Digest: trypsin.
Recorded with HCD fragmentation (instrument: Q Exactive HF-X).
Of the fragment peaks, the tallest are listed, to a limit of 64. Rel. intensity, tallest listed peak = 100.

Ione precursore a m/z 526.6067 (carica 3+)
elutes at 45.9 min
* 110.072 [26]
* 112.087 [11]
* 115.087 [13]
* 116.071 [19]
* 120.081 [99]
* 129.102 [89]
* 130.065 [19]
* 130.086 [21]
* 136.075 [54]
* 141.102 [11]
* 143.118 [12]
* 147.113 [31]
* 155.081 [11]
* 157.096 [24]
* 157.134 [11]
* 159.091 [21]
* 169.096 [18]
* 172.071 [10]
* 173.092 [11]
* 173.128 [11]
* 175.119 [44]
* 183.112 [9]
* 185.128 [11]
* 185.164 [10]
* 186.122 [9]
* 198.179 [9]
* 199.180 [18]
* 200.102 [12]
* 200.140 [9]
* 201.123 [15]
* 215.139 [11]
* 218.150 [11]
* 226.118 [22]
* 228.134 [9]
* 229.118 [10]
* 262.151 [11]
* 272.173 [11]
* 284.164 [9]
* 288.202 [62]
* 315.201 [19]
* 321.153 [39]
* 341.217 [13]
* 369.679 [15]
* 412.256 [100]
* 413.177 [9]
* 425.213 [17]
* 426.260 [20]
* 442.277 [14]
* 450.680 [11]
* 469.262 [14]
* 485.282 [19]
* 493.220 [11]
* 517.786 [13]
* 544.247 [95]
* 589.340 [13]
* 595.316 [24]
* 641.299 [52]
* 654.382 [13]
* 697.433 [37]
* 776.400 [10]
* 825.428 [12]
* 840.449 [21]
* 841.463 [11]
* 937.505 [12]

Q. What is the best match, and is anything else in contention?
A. QRGSDPPWELPPAK (confidence 99%)

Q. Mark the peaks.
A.
ion	m/z
immonium R-NH3	112.087
y1-H2O	129.102
y1-NH3	130.086
y1	147.113
immonium W	159.091
y2-H2O	200.140
y2-NH3	201.123
y2	218.150
y3	315.201
b6 2+	321.153
b7 2+	369.679
y4	412.256
y8 2+	469.262
y9 2+	517.786
b5	544.247
b6	641.299
y6	654.382
y8	937.505